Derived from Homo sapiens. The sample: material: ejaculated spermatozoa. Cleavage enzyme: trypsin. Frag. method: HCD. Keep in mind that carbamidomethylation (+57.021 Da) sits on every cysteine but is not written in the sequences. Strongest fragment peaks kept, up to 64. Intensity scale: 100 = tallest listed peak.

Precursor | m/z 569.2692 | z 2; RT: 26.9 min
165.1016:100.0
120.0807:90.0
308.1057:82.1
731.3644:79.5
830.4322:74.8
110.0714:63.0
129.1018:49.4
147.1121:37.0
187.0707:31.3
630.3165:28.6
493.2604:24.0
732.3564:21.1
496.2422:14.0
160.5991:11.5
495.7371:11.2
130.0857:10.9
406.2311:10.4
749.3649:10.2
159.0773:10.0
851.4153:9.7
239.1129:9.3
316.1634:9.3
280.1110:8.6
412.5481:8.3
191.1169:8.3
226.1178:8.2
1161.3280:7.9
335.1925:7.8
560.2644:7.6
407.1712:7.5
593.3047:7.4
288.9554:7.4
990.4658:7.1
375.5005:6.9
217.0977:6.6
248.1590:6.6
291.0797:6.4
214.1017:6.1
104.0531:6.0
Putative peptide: FCVTHSASTK
Chance of being right: 99%
Not ruled out: none in contention
PTMs: only the fixed ones; Error: -4.0 ppm; Intensity explained: 70%; From protein: Regulator of G-protein signaling 22 (RGS22, Q8NE09); Location: 509-518; Species: Homo sapiens; Residues the ladder does not order: none
Fragment annotation: 147.1121 y1 | 248.1590 y2 | 335.1925 y3 | 406.2311 y4 | 493.2604 y5 | 630.3165 y6 | 731.3644 y7 | 830.4322 y8 | 990.4658 y9 | 495.7371 y9^2 | 308.1057 b2 | 407.1712 b3 | 129.1018 y1-H2O | 130.0857 y1-NH3 | 280.1110 a2 | 560.2644 precursor-H2O^2 | 159.0773 int. SA | 239.1129 int. TH | 110.0714 imm(H) | 120.0807 imm(F) | 496.2422 y9^2 isotope